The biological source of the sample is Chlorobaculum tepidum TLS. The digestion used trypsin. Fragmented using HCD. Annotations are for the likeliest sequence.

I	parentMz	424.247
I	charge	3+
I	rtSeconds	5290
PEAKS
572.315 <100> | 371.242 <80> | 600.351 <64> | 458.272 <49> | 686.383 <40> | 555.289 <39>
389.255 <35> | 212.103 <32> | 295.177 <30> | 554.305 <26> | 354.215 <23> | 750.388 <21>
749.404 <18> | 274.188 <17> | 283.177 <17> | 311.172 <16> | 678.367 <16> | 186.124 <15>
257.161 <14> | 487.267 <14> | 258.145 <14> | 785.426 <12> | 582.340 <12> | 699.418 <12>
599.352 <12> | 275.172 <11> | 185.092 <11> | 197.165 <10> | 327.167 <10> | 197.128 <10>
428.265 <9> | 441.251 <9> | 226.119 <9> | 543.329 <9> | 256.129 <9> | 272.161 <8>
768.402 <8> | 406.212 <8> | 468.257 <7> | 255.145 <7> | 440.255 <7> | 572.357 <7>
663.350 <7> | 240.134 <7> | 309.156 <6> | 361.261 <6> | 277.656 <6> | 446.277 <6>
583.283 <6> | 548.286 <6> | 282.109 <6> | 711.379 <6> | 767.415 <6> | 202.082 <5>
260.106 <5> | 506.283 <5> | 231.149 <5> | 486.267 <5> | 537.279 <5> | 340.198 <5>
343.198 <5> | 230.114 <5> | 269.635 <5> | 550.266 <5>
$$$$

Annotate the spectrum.
| m/z | ion |
|---|---|
| 274.19 | y2 |
| 371.24 | y3 |
| 186.12 | y3(2+) |
| 458.27 | y4 |
| 572.32 | y5 |
| 785.43 | y8 |
| 389.26 | b3 |
| 543.33 | b5 |
| 600.35 | b6 |
| 699.42 | b7 |
| 257.16 | y2-NH3 |
| 354.22 | y3-NH3 |
| 441.25 | y4-NH3 |
| 554.31 | y5-H2O |
| 555.29 | y5-NH3 |
| 277.66 | y5-H2O(2+) |
| 711.38 | y7-NH3 |
| 767.42 | y8-H2O |
| 768.40 | y8-NH3 |
| 582.34 | b6-H2O |
| 361.26 | a3 |
| 572.36 | a6 |
| 185.09 | internal SP |
| 197.13 | internal PV |
| 202.08 | internal NS |
| 212.10 | internal PGG |
| 311.17 | internal PGGV |

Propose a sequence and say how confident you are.
KFIPGGVNSPVR
Posterior probability: 99%

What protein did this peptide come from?
Glutamate-1-semialdehyde 2,1-aminomutase (hemL, Q8KAQ7), residues 16 to 27.

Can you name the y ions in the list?
y2, y3, y4, y5 and y8.